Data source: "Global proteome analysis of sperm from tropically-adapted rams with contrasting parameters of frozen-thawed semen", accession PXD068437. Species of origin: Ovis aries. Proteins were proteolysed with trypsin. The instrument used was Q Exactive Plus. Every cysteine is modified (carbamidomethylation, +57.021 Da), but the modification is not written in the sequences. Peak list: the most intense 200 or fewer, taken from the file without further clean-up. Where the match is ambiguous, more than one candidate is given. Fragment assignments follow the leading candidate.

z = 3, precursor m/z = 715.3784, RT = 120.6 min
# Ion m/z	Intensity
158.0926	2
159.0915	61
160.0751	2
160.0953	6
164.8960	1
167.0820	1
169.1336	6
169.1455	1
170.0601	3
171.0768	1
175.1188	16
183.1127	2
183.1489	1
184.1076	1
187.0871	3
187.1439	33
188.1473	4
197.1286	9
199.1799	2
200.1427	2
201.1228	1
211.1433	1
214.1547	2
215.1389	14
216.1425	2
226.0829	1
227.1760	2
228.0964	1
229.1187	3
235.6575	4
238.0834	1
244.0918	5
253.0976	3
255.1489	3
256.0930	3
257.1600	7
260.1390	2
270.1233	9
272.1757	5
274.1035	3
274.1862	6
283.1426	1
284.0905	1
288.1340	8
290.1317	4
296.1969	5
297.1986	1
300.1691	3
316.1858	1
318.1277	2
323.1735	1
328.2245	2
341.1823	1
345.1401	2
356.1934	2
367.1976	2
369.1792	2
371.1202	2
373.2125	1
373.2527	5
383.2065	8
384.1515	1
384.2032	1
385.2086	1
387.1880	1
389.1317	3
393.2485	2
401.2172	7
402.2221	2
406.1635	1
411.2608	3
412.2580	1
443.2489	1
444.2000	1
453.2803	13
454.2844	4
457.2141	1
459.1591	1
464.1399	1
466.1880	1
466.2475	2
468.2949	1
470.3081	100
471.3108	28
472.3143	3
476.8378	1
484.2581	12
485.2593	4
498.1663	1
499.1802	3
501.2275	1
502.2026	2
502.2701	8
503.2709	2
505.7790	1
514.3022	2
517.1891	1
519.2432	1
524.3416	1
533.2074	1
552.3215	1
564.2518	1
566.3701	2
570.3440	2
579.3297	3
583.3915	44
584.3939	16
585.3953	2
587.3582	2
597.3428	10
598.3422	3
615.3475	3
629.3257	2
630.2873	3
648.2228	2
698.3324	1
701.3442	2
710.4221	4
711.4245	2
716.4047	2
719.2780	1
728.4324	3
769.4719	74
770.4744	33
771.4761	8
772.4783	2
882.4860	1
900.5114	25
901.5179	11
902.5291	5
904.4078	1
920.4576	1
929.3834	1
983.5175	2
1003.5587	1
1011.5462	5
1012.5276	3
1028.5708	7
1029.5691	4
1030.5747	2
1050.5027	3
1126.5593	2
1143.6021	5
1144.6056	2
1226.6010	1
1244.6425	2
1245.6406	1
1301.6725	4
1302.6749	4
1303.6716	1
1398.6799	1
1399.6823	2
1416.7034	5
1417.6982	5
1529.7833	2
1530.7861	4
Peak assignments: 470.31 y4; 769.47 y6; 159.09 imm W; 583.39 y5; 187.14 a2; 770.47 y6 M+1; 471.31 y4 M+1; 900.51 y7; 175.12 y1; 584.39 y5 M+1; 215.14 b2; 453.28 y4-NH3; 484.26 b4-H2O; 901.52 y7 M+1; 597.34 b5-H2O; 270.12 internal WT-H2O; 197.13 b2-H2O; 502.27 b4; 383.21 b3-H2O; 288.13 internal WT; 771.48 y6 M+2; 1028.57 y8; 401.22 b3; 257.16 y2-NH3; 160.10 imm W M+1; 274.19 y2; 1011.55 y8-NH3; 296.20 internal PVV; 1143.60 y9; 244.09 internal DQ; 272.18 internal LW-CO; 373.25 y3; 1417.70 y12 M+1; 1416.70 y12; 902.53 y7 M+2; 710.42 b6-H2O; 1029.57 y8 M+1; 1301.67 y11; 485.26 b4-H2O M+1; 235.66 y4(2+); 290.13 internal MW-CO; 454.28 y4-NH3 M+1; 1302.67 y11 M+1; 188.15 a2 M+1; 1530.79 y13 M+1; 274.10 internal DGT; 256.09 internal DGT-H2O; 300.17 internal LW; 472.31 y4 M+2; 389.13 internal DGTD; 598.34 b5-H2O M+1; 728.43 b6; 615.35 b5; 229.12 internal LD; 503.27 b4 M+1; 1529.78 y13; 514.30 internal LWTI; 199.18 internal IL-CO; 1244.64 y10; 318.13 internal MW; 402.22 b3 M+1; 158.09 y1-NH3; 585.40 y5 M+2; 1144.61 y9 M+1; 772.48 y6 M+3; 566.37 y5-NH3; 216.14 b2 M+1; 1030.57 y8 M+2; 328.22 internal TIL; 1399.68 y12-H2O M+1; 227.18 internal IL; 1126.56 y9-NH3; 587.36 a5; 260.14 internal WT-CO; 711.42 b6-H2O M+1; 983.52 b9-H2O; 345.14 internal TDQ; 1245.64 y10 M+1; 443.25 internal TILD; 1303.67 y11 M+2; 1226.60 b11-H2O; 387.19 internal LDGT; 211.14 internal LP; 1398.68 y12-H2O; 297.20 internal PVV M+1; 201.12 internal LD-CO; 183.15 internal LP-CO
Peptide call: TLWTILDGTDQMWLPVVR
Conf.: confident, 99%
Competing matches: none close
PTMs: none
Formula: C99H154N24O27S
Precursor mass error: -0.1 ppm
Cleavages seen: 16 of 17
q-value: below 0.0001
Observed mass: 2143.113 Da